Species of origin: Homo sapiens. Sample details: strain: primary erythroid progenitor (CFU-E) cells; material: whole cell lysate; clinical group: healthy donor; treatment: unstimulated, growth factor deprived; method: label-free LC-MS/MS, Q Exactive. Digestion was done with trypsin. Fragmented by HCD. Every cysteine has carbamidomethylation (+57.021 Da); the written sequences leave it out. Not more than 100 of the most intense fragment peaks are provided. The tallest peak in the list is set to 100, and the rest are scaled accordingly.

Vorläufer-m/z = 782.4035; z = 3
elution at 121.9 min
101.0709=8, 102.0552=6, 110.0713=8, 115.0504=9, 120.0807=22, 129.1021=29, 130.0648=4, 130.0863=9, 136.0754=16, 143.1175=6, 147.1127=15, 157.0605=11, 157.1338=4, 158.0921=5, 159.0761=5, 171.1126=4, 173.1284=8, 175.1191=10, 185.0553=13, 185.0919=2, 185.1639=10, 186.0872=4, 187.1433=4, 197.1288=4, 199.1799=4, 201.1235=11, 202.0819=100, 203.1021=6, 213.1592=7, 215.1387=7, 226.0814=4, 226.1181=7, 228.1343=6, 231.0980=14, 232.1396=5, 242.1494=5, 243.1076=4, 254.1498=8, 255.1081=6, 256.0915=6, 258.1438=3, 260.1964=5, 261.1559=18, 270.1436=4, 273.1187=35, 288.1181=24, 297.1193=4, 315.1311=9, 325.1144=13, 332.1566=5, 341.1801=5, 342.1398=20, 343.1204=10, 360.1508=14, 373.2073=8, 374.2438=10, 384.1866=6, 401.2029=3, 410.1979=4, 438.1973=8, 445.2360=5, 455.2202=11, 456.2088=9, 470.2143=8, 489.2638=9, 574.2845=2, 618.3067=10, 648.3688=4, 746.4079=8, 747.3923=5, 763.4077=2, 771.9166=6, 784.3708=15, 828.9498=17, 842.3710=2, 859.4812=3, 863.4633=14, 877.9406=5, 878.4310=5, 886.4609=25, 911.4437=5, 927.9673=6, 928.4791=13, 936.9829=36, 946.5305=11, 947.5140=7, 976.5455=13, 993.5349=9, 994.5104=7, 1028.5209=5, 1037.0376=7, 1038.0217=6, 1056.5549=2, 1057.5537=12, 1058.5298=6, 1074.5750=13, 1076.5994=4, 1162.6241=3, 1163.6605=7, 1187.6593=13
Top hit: SNASLTN(+0.98)NQNLIQSLKEDLNK
Probability correct: 75%
Next best: SNASLTNN(+0.98)QNLIQSLKEDLNK, probability 15%; SNASLTNNQN(+0.98)LIQSLKEDLNK, probability 5%
These differ only in where the modification sits.
Species: Homo sapiens
Fragment matches (top candidate):
y1 147.1127
y2 261.1559
y3 374.2438
y4 489.2638
y5 618.3067
y6 746.4079
y7 859.4812
y8 946.5305
y9 1074.5750
y10 1187.6593
y13²⁺ 771.9166
y14²⁺ 828.9498
y15²⁺ 886.4609
y16²⁺ 936.9829
y17²⁺ 993.5349
y18²⁺ 1037.0376
b2 202.0819
b3 273.1187
b4 360.1508
b6 574.2845
y1-H2O 129.1021
y1-NH3 130.0863
y9-H2O 1056.5549
y9-NH3 1057.5537
y13-NH3²⁺ 763.4077
y15-NH3²⁺ 877.9406
y16-H2O²⁺ 927.9673
y16-NH3²⁺ 928.4791
y18-NH3²⁺ 1028.5209
b2-NH3 185.0553
b3-H2O 255.1081
b3-NH3 256.0915
b4-H2O 342.1398
b4-NH3 343.1204
b5-H2O 455.2202
b5-NH3 456.2088
a4 332.1566
int. NA-CO 158.0921
int. AS 159.0761
int. SL-CO 173.1284
int. NA 186.0872
int. LT-CO 187.1433
int. LT-H2O 197.1288
int. SL 201.1235
int. LT 215.1387
int. NL 228.1343
int. IQ 242.1494
int. NQ 243.1076
int. KE 258.1438
int. ASLT 373.2073
imm Q 101.0709
imm E 102.0552